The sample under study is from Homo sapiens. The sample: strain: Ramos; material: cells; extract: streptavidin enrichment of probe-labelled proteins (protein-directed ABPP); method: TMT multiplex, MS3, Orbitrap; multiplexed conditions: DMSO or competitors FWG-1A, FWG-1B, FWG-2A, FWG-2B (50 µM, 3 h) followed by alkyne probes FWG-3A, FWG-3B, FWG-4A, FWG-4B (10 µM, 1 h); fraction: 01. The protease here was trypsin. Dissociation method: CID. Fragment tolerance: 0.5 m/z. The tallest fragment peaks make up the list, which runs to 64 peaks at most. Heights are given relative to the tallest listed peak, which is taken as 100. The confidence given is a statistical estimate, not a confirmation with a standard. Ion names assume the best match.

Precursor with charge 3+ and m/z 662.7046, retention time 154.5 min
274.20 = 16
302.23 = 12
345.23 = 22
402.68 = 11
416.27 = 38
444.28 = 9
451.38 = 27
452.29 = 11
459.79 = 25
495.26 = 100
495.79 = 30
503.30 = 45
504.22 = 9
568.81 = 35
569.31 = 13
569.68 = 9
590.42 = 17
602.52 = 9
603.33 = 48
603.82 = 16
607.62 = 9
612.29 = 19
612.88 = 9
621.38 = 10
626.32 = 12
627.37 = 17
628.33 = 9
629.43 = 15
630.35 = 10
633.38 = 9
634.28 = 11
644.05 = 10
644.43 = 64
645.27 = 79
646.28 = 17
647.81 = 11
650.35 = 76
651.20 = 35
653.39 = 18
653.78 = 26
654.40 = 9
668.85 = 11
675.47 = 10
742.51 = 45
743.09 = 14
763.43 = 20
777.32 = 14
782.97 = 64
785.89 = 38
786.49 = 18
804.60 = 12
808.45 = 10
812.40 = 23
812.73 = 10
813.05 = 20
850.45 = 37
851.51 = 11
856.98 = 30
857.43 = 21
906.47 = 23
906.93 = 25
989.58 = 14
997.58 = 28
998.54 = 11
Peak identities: y2 (274.20), y3 (345.23), y4 (416.27), y5 (503.30), y5 M+1 (504.22), b8^2+ (568.81), b9-18^2+ (603.33), b9^2+ (612.29), y6-17 (633.38), y6 (650.35), y6 M+1 (651.20), b10^2+ (668.85), b4 (675.47), b11^2+ (742.51), y7 (763.43), b12^2+ (785.89), y15^2+ (813.05), y8 (850.45), y8 M+1 (851.51), b14^2+ (856.98), b15^2+ (906.47), b7 (989.58), y9 (997.58), y9 M+1 (998.54)
Potential peptides: {"(tmtpro)-GITVENAFSLFSAAVR": "99%"}
PTMs: a TMTpro tag on the N-terminus
Theoretical neutral mass: 1985.0907 Da
Precursor error: +0.7 ppm
Explained intensity: 44%
Protein: RCC1 and BTB domain-containing protein 1 (RCBTB1, Q8NDN9)
Position in protein: 466-481
Taxon: Homo sapiens
Precursor neutral mass: 1985.092 Da
Order taken from the database: I2-V4, E5-A7